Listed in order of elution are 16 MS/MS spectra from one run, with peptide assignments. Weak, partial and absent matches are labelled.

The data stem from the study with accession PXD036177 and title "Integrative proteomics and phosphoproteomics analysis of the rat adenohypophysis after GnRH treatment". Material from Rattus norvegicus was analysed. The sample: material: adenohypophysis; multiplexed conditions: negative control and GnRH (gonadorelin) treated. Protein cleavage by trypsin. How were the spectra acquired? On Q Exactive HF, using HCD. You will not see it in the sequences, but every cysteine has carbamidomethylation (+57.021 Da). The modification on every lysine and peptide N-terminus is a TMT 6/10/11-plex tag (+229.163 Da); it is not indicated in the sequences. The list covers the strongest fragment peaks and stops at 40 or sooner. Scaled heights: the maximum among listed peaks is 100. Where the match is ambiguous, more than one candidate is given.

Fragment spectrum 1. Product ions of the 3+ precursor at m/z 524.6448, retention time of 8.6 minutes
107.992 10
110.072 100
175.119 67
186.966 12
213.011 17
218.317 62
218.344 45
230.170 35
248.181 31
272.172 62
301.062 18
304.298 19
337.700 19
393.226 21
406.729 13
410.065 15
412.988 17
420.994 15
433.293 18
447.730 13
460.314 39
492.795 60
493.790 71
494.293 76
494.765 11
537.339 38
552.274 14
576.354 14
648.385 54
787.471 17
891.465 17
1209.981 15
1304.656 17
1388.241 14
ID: GLHHLHSQGK, probability 98%
Explained peaks: immonium H 110.072; whole tag 230.170; b4(2+) 337.700; y5(2+) 393.226; y2 433.293; b3 537.339; y4 648.385; b5 787.471

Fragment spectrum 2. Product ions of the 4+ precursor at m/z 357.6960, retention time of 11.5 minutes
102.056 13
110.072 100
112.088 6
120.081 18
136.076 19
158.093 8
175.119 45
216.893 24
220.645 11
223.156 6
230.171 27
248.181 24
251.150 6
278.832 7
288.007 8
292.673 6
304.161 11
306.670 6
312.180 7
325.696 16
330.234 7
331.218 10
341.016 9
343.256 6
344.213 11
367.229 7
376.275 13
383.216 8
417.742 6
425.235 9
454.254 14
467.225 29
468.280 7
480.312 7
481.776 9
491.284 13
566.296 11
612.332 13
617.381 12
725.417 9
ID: TGSHIHVYER, probability 99%
Explained peaks: immonium E 102.056; immonium H 110.072; immonium R-NH3 112.088; immonium Y 136.076; y1-NH3 158.093; y1 175.119; internal HI-CO 223.156; whole tag 230.171; internal HI 251.150; y2 304.161; b4(2+) 306.670; b1 331.218; y3 467.225; y4 566.296; b4 612.332; b5 725.417

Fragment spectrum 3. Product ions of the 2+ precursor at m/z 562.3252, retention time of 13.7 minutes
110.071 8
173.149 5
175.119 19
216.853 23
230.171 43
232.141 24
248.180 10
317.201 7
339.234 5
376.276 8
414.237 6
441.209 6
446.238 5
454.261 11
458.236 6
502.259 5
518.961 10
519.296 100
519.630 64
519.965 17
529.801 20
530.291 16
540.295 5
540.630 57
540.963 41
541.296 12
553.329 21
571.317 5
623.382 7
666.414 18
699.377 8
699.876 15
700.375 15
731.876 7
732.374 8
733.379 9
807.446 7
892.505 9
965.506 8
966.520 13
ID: SHVLPEGR, probability 99%
Explained peaks: immonium H 110.071; y1 175.119; whole tag 230.171; y2 232.141; b1 317.201; y4-NH3 441.209; b2 454.261; y4 458.236; b3 553.329; y5 571.317; b4 666.414; y7 807.446; b6 892.505

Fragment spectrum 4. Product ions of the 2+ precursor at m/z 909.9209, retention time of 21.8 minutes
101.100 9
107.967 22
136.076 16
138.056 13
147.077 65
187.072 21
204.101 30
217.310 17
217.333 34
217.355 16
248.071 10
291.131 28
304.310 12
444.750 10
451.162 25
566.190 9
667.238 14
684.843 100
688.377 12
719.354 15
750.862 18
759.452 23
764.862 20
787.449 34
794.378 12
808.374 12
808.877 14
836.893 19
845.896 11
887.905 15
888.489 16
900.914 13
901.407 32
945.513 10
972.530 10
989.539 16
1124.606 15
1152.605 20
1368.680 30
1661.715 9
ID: RGNMVTTYTDCSGQ, probability 99%
Explained peaks: immonium Y 136.076; y1 147.077; y2-NH3 187.072; y2 204.101; internal CS 248.071; y3 291.131; y4 451.162; y5 566.190; y6 667.238; b10(2+) 684.843; b4 688.377; a5 759.452; b11(2+) 764.862; b5 787.449; b12(2+) 808.374; b12(2+) isotope 808.877; b13(2+) 836.893; b6 888.489; precursor-H2O(2+) 900.914; precursor-NH3(2+) 901.407; b7 989.539; a8 1124.606; b8 1152.605; b10 1368.680

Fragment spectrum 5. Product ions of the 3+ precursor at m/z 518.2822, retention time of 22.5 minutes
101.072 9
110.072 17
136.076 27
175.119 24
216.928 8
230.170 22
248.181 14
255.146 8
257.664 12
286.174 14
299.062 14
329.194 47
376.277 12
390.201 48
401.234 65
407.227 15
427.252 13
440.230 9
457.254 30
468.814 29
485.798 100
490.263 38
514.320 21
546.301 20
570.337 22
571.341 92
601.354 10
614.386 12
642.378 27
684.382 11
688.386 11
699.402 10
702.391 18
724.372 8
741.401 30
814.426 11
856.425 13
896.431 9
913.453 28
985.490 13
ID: SVGQSYGVGQSVR, probability 90%
Explained peaks: immonium Q 101.072; immonium Y 136.076; y1 175.119; whole tag 230.170; y5 546.301; b4 601.354; y7-H2O 684.382; b5 688.386; y7 702.391

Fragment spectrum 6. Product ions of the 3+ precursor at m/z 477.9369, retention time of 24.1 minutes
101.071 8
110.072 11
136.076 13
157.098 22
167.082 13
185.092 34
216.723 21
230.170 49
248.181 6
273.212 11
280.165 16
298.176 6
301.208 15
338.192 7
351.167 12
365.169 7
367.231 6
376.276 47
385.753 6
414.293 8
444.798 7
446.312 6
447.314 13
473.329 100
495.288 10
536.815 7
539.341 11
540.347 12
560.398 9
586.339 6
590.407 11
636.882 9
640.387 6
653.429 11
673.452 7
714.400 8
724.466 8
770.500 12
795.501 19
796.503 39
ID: AGTVSM[+15.9949]YTK, probability 90%
Explained peaks: immonium Y 136.076; whole tag 230.170; a1 273.212; b1 301.208; y1 376.276; y3 640.387

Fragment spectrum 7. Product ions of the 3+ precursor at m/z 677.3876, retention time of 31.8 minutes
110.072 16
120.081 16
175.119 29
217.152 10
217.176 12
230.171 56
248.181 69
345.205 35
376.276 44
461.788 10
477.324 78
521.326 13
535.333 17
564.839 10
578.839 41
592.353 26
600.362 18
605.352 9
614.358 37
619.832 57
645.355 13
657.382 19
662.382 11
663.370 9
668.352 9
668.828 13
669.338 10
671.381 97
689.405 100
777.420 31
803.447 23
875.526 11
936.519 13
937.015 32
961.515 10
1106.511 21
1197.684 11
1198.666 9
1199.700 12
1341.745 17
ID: GRPPIATFSANPDTK, probability 99%
Explained peaks: immonium F 120.081; whole tag 230.171; y4(2+) 345.205; y1 376.276; b7(2+) 461.788; y2 477.324; b9(2+) 578.839; y3 592.353; b10-H2O(2+) 605.352; b10(2+) 614.358; b11(2+) 671.381; y4 689.405; b13(2+) 777.420; y5 803.447; y7 961.515; b11 1341.745

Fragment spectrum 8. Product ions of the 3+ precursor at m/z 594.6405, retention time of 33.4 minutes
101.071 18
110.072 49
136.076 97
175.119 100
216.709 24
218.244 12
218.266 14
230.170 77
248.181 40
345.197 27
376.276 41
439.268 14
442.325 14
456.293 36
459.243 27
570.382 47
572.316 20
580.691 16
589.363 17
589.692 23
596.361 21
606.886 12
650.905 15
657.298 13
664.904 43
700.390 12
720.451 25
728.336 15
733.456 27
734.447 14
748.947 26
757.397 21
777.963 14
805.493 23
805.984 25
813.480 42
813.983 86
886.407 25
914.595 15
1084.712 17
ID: VLQYYSAATEHDR, probability 99%
Explained peaks: immonium Q 101.071; immonium H 110.072; immonium Y 136.076; y1 175.119; whole tag 230.170; b2 442.325; b3 570.382; y5 657.298; y6 728.336; b4 733.456; y8 886.407

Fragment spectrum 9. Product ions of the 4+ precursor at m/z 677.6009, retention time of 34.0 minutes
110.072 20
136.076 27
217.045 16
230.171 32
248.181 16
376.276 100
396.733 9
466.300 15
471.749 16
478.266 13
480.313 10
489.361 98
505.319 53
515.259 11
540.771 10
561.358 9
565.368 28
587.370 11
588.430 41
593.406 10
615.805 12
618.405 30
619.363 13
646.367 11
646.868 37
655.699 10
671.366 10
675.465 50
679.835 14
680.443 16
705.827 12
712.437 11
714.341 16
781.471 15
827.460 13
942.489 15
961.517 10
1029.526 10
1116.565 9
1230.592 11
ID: LHISPSNM[+15.9949]TNQNTNEYLEK, probability 90%
Explained peaks: immonium H 110.072; immonium Y 136.076; whole tag 230.171; y1 376.276; b2 480.313; y2 505.319; b3 593.406; y3 618.405; y4 781.471; b7-NH3 961.517

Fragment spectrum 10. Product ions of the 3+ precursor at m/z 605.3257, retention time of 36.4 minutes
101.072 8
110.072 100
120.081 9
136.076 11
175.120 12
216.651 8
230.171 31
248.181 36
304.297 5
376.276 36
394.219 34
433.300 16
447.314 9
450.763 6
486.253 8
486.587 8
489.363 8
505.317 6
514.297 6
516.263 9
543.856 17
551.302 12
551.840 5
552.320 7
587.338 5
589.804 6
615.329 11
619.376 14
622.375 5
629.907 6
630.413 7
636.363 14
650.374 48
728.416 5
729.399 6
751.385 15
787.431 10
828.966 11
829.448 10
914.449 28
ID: TGYVHIYDMEK, probability 99%
Explained peaks: immonium H 110.072; immonium Y 136.076; whole tag 230.171; y1 376.276; b5(2+) 394.219; b6(2+) 450.763; y2 505.317; b3 551.302; b8(2+) 589.804; a4 622.375; y3 636.363; b4 650.374; y4 751.385; b5 787.431; y5 914.449

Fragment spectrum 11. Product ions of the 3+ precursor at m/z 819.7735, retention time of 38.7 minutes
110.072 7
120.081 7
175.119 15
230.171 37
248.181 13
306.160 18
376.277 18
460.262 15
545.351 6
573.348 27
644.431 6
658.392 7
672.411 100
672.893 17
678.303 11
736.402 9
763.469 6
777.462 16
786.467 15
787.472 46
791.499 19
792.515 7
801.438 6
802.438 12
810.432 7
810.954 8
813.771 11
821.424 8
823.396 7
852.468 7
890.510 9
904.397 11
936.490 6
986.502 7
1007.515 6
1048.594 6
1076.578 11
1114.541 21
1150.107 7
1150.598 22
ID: SQGQLNEKPLPEGWEMR, probability 90%
Explained peaks: y1 175.119; whole tag 230.171; y2 306.160; y5 678.303; y10(2+) 736.402; b10(2+) 777.462; precursor-H2O(3+) 813.771; b12(2+) 890.510; y7 904.397; b7 986.502; b15(2+) 1076.578; y9 1114.541

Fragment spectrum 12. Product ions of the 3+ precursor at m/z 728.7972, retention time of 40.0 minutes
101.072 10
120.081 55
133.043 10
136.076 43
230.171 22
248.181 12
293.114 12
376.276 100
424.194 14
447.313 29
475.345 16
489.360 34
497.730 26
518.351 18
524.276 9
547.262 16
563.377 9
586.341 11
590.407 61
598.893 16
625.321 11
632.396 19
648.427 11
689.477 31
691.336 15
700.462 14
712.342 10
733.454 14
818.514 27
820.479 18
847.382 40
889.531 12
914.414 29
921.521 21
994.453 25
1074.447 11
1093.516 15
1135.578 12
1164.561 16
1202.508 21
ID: KPAVALSAVAGASQVK, probability 90%
Explained peaks: immonium Q 101.072; whole tag 230.171; y1 376.276; y2 475.345; b7(2+) 563.377; b8(2+) 598.893; b9(2+) 648.427; y7 889.531
Likely interfering peptide: MYTSSDCQYEVTIK (3+), giving y2 489.360; b2 524.276; y3 590.407; b3 625.321; y4 689.477; b6 914.414; b7 1074.447; b8 1202.508

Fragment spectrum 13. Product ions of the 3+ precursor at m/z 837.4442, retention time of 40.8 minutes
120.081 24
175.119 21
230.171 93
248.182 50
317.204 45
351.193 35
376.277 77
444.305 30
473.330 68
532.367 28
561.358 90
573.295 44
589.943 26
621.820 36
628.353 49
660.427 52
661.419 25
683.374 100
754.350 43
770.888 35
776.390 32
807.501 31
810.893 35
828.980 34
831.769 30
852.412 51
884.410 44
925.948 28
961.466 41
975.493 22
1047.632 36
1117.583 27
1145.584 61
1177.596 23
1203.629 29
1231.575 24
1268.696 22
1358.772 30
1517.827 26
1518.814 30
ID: AERDPEFAPPSNYFVGQK, probability 90%
Explained peaks: immonium F 120.081; whole tag 230.171; b4(2+) 351.193; y1 376.277; y3 561.358; b8(2+) 573.295; b9(2+) 621.820; y4 660.427; y10(2+) 683.374; b12(2+) 770.888; y5 807.501; precursor-NH3(3+) 831.769; b13(2+) 852.412; b14(2+) 925.948; b15(2+) 975.493; a8 1117.583; b8 1145.584; y9 1268.696

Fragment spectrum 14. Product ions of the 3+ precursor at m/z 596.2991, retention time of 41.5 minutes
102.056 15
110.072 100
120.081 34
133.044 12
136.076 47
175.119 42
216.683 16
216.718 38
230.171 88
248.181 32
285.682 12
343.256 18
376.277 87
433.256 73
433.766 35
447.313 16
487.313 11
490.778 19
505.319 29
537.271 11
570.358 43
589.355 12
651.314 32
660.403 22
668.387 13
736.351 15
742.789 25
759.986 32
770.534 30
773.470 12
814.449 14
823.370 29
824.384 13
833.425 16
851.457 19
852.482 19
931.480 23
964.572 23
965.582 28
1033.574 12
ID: FCNLSLSSNSLCR, probability 90%
Explained peaks: immonium F 120.081; immonium C(cam) 133.044; y1 175.119; whole tag 230.171; b2 537.271; b3 651.314; y7 823.370; b5-H2O 833.425

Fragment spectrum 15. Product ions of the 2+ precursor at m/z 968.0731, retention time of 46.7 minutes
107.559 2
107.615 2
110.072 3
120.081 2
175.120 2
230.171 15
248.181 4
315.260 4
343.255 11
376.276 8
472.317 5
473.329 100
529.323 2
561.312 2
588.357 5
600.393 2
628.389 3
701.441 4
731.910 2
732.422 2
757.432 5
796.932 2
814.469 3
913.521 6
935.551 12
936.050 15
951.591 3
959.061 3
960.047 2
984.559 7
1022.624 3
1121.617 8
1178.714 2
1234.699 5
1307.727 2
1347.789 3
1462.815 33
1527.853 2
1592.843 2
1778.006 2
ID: LEGVEGVAHIIDPK, probability 99%
Explained peaks: immonium H 110.072; whole tag 230.171; a1 315.260; b1 343.255; y1 376.276; y2 473.329; b3 529.323; b9(2+) 561.312; y3 588.357; a4 600.393; b4 628.389; y4 701.441; b12(2+) 731.910; y12(2+) 732.422; b5 757.432; b7 913.521; y6 951.591; precursor-H2O(2+) 959.061; b8 984.559; y7 1022.624; b9 1121.617; y9 1178.714; b10 1234.699; b11 1347.789; b12 1462.815

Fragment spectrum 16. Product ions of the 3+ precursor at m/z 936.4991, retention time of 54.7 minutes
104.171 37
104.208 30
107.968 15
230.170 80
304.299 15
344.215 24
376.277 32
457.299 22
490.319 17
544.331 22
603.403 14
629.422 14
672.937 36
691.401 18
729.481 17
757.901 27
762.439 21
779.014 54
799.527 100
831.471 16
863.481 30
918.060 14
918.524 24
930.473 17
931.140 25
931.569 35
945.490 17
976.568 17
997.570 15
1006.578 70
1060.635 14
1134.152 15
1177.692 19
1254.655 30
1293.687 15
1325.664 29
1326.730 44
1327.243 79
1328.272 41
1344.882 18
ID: LAEFIDFLDKNDEEYMK, probability 60% or something else, probability 40%
Explained peaks: whole tag 230.170; y1 376.277; y8(2+) 757.901; b6 918.524; y11(2+) 945.490; b9 1293.687